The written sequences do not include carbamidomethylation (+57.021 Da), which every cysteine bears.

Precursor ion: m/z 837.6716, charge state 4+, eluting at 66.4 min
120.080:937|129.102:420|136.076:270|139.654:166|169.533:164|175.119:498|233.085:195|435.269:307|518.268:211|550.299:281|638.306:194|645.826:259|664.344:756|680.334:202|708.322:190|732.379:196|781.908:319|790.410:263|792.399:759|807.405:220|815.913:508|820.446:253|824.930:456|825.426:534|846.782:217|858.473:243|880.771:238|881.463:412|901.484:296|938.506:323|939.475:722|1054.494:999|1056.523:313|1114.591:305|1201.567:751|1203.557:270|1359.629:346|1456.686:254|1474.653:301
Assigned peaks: 175.12 [y1]; 435.27 [y3]; 550.30 [y4]; 792.40 [y6]; 939.48 [y7]; 1054.49 [y8]; 1201.57 [y9]; 1359.63 [y11]; 664.34 [b5]; 645.83 [b10²⁺]; 824.93 [b14²⁺]; 881.46 [b15²⁺]; 680.33 [b11-H2O²⁺]; 815.91 [b14-H2O²⁺]; 120.08 [imm. F]; 136.08 [imm. Y]; 825.43 [b14²⁺ iso1]
Suggested sequence: DKYRTEIQQQSALSLLNGTFDFQNDFLR (prob. 0.90)
Mass error: -0.3 ppm | Matched intensity: 62% | Bonds covered: 12 of 27 | Source protein: Signal recognition particle receptor subunit alpha (SRPRA, P08240) | Location: 92-119 | Measured neutral mass: 3346.657 Da | Order taken from the database: D1-T5, E6-Q10, S11-S14, L16-N17, G18-T19, Q23-N24, F26-L27

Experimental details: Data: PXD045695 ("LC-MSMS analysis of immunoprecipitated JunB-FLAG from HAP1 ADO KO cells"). Organism(s): Homo sapiens. Conditions of this sample: strain: HAP1; material: cells; genotype: ADO knockout, transfected with JUNB-FLAG plasmid; health: chronic myelogenous leukemia derived cell line; treatment: non-targeting control siRNA; dose: 25 nM siRNA; medium: IMDM; extract: JUNB-FLAG immunoprecipitation (Flag-Trap), Arg-C digest. Mass spectrometer Orbitrap Eclipse, fragmentation HCD.